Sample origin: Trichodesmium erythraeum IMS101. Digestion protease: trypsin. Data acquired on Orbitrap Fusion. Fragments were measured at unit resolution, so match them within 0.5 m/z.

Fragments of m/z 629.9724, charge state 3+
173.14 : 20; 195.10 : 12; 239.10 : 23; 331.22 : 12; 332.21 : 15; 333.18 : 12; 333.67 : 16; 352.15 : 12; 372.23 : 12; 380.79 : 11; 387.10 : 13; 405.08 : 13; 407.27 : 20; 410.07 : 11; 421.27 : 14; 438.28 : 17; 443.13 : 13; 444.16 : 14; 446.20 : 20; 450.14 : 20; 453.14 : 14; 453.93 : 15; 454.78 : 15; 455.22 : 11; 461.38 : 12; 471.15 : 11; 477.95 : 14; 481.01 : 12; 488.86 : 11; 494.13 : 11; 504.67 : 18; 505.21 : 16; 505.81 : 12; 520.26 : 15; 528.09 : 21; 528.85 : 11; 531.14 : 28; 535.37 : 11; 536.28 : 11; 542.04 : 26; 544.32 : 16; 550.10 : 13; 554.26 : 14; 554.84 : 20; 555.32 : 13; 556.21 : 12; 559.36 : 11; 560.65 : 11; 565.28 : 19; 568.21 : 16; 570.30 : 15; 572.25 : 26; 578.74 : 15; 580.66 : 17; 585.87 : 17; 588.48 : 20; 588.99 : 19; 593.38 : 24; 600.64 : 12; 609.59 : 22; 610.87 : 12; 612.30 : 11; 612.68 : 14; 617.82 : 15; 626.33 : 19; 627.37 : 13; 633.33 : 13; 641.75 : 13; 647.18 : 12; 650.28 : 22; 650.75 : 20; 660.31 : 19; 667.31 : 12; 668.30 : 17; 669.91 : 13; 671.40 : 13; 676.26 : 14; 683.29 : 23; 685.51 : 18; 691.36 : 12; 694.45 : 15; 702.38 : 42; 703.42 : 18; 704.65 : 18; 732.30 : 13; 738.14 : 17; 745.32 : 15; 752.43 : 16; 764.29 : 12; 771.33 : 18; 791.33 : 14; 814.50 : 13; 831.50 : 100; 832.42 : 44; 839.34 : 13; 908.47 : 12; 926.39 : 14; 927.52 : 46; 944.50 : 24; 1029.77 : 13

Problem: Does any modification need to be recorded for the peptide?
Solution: No, none.

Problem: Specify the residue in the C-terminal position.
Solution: Lysine (K).

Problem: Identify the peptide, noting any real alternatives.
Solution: THSVNSGSSSIENGAEAIK, 99%

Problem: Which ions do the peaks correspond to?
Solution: {"y3 +AIK": 331.22, "y7": 702.38, "y8 +E": 831.50, "b2 +TH": 239.10, "b6": 626.33, "b7 +G": 683.29, "b13++": 650.75, "y6-H2O": 570.30, "y9-NH3": 927.52, "y9 or b10": 944.50, "y7 iso1": 703.42, "y8 iso1": 832.42}

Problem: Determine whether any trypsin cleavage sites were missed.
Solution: Count: 0.

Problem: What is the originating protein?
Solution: DUF1400 domain-containing protein (Tery_2117, Q113H2), residues 126 to 144.

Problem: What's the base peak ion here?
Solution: The peak at m/z 831.50 is the ion y8, which here means the last 8 residues (ENGAEAIK), charge 1+.

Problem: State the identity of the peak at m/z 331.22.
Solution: That's y3 at m/z 331.22, in other words the last 3 residues (AIK), charge 1+.